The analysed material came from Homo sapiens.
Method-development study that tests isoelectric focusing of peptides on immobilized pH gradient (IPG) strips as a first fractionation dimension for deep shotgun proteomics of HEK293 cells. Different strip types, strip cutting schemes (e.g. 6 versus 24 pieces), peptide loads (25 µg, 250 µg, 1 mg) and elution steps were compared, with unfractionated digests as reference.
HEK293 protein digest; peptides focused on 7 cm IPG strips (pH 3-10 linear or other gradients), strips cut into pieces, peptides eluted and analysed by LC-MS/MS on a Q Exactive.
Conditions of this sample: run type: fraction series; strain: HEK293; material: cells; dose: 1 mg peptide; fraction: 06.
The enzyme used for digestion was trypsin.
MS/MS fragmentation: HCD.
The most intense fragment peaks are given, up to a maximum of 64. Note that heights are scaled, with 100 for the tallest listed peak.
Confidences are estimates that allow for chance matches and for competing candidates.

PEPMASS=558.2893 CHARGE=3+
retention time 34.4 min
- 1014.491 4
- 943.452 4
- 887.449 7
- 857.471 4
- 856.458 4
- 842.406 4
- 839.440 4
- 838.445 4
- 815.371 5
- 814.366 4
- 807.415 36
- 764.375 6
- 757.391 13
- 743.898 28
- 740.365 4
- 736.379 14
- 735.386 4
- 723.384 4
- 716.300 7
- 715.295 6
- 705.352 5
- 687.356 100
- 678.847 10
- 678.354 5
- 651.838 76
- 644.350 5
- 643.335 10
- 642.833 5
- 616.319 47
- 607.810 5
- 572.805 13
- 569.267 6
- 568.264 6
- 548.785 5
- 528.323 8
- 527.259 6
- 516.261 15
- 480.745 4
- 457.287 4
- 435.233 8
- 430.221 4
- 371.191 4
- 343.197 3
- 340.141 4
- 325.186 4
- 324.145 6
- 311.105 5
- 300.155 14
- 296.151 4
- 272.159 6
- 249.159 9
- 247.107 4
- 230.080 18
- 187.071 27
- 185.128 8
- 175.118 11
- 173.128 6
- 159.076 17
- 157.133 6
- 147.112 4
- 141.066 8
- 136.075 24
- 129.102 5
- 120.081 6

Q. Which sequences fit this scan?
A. GEIAASIATHMRPYR
How sure: firm

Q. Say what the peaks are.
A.
y12++	687.356
y11++	651.838
y10++	616.319
y13++	743.898
b2	187.071
immonium Y	136.075
a2	159.076
y8++	516.261
b3	300.155
y9++	572.805
y1	175.118
y12-NH3++	678.847
internal IA	185.128
y3	435.233
internal IA-CO	157.133
a3	272.159
y12-H2O++	678.354
y11-H2O++	642.833
y5-NH3	705.352
y10-NH3++	607.810
y7-NH3	943.452
y6-NH3	842.406
y8-NH3	1014.491
y7++	480.745
b4	371.191
y13-NH3++	735.386
y6++	430.221
a4	343.197

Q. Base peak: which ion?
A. m/z 687.356 is identified as y12++, representing the last 12 residues (AASIATHMRPYR), charge 2+.

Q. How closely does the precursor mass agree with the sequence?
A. Referenced to the computed m/z of 558.2911, the error is -3.2 ppm.

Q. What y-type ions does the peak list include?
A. y1, y3, y6, y7, y8, y9, y10, y11, y12 and y13.